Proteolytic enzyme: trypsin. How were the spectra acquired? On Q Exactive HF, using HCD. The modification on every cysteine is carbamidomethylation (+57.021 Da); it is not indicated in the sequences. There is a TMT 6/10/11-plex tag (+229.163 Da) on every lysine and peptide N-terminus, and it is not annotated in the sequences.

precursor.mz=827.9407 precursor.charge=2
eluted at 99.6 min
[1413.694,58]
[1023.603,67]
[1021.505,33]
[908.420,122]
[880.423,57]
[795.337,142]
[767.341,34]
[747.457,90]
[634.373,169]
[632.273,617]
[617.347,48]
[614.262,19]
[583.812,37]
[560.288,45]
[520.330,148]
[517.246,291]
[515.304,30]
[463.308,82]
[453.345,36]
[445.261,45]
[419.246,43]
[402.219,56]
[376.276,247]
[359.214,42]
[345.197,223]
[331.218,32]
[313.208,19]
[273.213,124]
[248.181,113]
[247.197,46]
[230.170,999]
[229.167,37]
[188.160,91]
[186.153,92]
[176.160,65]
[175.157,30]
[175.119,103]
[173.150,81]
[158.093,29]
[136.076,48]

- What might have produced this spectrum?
  DGDDYIINGSK, 0.90 / DGDDYILNGSK, 0.10

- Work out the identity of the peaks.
  376.276 y1; 463.308 y2; 520.330 y3; 634.373 y4; 747.457 y5; 1023.603 y7; 345.197 b1; 402.219 b2; 517.246 b3; 632.273 b4; 795.337 b5; 908.420 b6; 1021.505 b7; 617.347 y4-NH3; 614.262 b4-H2O; 767.341 a5; 880.423 a6; 136.076 imm(Y); 230.170 tag ion